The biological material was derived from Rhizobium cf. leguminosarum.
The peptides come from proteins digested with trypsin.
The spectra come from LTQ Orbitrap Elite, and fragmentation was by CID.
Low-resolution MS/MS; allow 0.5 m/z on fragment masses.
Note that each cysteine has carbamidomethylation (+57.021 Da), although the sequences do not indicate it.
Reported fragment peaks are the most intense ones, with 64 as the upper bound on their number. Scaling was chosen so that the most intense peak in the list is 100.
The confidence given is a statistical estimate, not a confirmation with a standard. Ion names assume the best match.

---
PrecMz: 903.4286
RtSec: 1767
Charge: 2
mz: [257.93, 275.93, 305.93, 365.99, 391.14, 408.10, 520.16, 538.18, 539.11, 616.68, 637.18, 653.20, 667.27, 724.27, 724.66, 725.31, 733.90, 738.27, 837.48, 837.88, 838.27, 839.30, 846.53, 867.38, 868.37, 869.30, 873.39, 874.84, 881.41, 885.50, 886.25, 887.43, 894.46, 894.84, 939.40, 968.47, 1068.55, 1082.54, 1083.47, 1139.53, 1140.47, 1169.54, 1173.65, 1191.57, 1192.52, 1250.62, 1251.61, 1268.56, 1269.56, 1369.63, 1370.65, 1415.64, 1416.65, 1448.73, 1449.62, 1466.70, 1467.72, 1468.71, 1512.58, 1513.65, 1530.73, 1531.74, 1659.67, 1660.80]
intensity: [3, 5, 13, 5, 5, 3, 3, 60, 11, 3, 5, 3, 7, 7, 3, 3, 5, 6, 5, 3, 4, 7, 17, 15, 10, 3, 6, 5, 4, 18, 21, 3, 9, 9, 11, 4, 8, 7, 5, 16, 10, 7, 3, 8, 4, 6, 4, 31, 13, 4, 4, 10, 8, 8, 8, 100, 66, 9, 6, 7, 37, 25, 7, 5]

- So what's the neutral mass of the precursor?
  Taking the proton mass 1.00728 off the m/z and then multiplying by 2 gives 1804.843 Da.

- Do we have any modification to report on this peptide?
  The answer is no.

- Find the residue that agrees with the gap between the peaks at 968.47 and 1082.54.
  Delta = 114.07; match: asparagine (N) (residue mass 114.04).

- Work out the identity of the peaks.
  * 391.14 = y3
* 538.18 = y4
* 637.18 = y5
* 724.27 = y6
* 939.40 = y8
* 1068.55 = y9
* 1139.53 = y10
* 1268.56 = y11
* 1369.63 = y12
* 1466.70 = y13
* 733.90 = y13²⁺
* 846.53 = y15²⁺
* 874.84 = y16²⁺
* 667.27 = b7
* 738.27 = b8
* 867.38 = b9
* 968.47 = b10
* 1082.54 = b11
* 1169.54 = b12
* 1415.64 = b14
* 1530.73 = b15
* 1659.67 = b16
* 1512.58 = b15-H2O
* 1513.65 = b15-NH3
* 839.30 = a9
* 894.46 = precursor-H2O²⁺
* 539.11 = y4 iso1
* 868.37 = b9 iso1
* 1083.47 = b11 iso1
* 1140.47 = y10 iso1
* 1269.56 = y11 iso1
* 1416.65 = b14 iso1
* 1467.72 = y13 iso1
* 1531.74 = b15 iso1
* 1660.80 = b16 iso1

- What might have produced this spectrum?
  GGPKPTEAETNSVFDEK - 99%

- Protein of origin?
  Protein GrpE (grpE, A0A154INV3, Rhizobium leguminosarum), residues 192 to 208 (other genes whose proteins hold it: 1).

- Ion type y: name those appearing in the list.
  y3, y4, y5, y6, y8, y9, y10, y11, y12, y13, y15 and y16.

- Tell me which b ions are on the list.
  b7, b8, b9, b10, b11, b12, b14, b15 and b16.